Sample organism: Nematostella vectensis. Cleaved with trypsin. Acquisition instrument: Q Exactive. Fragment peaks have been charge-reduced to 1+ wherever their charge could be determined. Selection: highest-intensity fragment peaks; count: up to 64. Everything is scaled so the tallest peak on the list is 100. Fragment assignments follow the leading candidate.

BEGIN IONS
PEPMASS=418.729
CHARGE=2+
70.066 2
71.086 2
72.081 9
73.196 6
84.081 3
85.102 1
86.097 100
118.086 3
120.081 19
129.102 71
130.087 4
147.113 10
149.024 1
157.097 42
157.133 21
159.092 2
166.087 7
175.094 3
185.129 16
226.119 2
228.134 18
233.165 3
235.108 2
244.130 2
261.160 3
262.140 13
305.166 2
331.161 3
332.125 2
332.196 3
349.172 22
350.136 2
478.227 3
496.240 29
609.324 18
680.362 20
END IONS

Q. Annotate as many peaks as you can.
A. 147.113 is y1, 262.140 is y2, 349.172 is y3, 496.240 is y4, 609.324 is y5, 305.166 is y5^2, 680.362 is y6, 157.097 is b1, 228.134 is b2, 130.087 is y1-17, 244.130 is y2-18, 331.161 is y3-18, 478.227 is y4-18, 129.102 is a1, 157.133 is int AI-28, 185.129 is int AI, 233.165 is int IF-28, 235.108 is int FS, 261.160 is int IF, 332.125 is int FSD-18, 332.196 is int AIF, 350.136 is int FSD, 84.081 is Imm-K-17, 86.097 is Imm-L/I, 120.081 is Imm-F

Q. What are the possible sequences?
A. [Carbamyl]-LAIFSDK
Posterior probability: 90%

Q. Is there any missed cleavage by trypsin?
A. None were missed.

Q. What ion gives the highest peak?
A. It is Imm-L/I at m/z 86.097: the immonium ion of leucine or isoleucine.

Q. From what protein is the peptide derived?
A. Vitellogenin (NEMVEDRAFT_v1g205229, A7S177), residues 717 to 723.

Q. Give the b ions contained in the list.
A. b1 and b2.